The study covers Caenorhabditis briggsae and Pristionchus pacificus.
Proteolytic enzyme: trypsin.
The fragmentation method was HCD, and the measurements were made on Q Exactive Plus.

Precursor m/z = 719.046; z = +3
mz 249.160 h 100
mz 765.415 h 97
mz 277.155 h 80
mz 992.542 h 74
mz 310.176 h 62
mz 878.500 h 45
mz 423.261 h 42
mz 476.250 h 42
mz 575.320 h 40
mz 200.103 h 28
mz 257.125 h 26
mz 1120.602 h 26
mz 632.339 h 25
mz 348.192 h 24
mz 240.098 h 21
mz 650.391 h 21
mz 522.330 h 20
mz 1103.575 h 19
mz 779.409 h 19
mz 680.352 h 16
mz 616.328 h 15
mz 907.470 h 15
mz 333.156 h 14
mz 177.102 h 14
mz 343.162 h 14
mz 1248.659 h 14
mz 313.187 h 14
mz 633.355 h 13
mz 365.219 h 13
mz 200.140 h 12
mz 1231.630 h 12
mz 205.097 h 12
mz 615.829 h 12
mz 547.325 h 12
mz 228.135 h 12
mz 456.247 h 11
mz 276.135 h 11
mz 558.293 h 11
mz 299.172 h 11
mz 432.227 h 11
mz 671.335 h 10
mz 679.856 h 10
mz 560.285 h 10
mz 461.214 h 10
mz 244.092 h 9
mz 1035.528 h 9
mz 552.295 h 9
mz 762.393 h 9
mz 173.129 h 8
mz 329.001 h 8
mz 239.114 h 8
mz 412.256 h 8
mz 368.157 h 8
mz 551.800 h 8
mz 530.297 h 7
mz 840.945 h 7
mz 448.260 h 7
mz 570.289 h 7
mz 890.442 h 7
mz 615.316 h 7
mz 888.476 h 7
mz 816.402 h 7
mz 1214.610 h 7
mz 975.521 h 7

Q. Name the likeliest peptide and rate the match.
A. YLAQVGFQQQNIDQVLYK, firm

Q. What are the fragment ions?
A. int. GF-CO at 177.10, int. AQ at 200.10, int. QV-CO at 200.14, int. GF at 205.10, int. QV at 228.14, int. DQ at 244.09, a2 at 249.16, int. QQ at 257.13, int. FQ at 276.14, b2 at 277.16, int. AQV at 299.17, y2 at 310.18, int. LAQ at 313.19, int. GFQ at 333.16, int. NID at 343.16, b3 at 348.19, int. LAQV at 412.26, y3 at 423.26, int. QVGF at 432.23, a4 at 448.26, int. IDQV at 456.25, int. GFQQ at 461.21, b4 at 476.25, y4 at 522.33, a5 at 547.33, y9-H2O^2 at 551.80, y9-NH3^2 at 552.30, b5-NH3 at 558.29, b5 at 575.32, b6-NH3 at 615.32, y10-H2O^2 at 615.83, y10-H2O^2 13C at 616.33, b6 at 632.34, y5-NH3 at 633.36, y5 at 650.39, y11-H2O^2 at 679.86, y11-NH3^2 at 680.35, y12^2 at 762.39, y6 at 765.42, b7 at 779.41, y7 at 878.50, b8-NH3 at 890.44, b8 at 907.47, y8-NH3 at 975.52, y8 at 992.54, b9 at 1035.53, y9-NH3 at 1103.58, y9 at 1120.60, y10-NH3 at 1231.63, y10 at 1248.66